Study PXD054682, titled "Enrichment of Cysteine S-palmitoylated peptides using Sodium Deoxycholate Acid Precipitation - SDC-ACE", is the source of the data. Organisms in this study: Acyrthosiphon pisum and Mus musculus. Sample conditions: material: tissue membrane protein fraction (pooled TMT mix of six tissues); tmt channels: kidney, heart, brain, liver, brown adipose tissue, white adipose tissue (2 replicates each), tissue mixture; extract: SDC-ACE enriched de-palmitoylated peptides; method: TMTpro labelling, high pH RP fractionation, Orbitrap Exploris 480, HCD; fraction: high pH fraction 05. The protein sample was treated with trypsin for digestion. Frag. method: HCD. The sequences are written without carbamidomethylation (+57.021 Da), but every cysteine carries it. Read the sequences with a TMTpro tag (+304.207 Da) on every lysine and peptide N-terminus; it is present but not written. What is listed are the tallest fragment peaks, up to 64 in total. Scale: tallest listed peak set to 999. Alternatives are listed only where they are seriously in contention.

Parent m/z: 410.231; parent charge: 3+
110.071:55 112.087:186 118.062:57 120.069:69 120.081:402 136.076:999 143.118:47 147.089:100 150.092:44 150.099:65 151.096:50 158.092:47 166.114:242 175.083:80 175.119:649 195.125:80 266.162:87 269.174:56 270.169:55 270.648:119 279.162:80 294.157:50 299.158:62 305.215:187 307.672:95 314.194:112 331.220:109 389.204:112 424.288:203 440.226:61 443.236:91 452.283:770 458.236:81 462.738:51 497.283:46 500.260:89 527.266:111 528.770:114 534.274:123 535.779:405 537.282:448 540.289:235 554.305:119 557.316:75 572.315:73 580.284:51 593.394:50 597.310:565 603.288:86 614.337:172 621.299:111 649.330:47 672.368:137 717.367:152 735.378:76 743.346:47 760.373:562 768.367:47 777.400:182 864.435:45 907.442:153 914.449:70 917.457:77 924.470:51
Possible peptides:
  FYGPERR (99%)
Mods: only the fixed ones; Elemental formula: C50[13C]7H86N14[15N]2O14; Calculated mass: 1227.6685 Da; Intensity explained: 64%; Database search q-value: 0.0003; Organism: Mus musculus; Observed mass: 1227.671 Da; Residues the ladder does not order: P4-E5
Matched peaks: [(175.119, "y1 +R"), (331.220, "y2 +R"), (166.114, "y2²⁺"), (557.316, "y4 +PE"), (279.162, "y4²⁺"), (614.337, "y5 +G"), (307.672, "y5²⁺"), (777.400, "y6 +Y"), (389.204, "y6²⁺"), (452.283, "b1 +F"), (672.368, "b3 +YG"), (158.092, "y1-NH3"), (314.194, "y2-NH3"), (443.236, "y3-NH3"), (540.289, "y4-NH3"), (270.648, "y4-NH3²⁺"), (597.310, "y5-NH3"), (299.158, "y5-NH3²⁺"), (760.373, "y6-NH3"), (424.288, "a1"), (440.226, "int GPER"), (112.087, "imm(R-NH3)"), (120.081, "imm(F)"), (136.076, "imm(Y)"), (305.215, "intact tag")]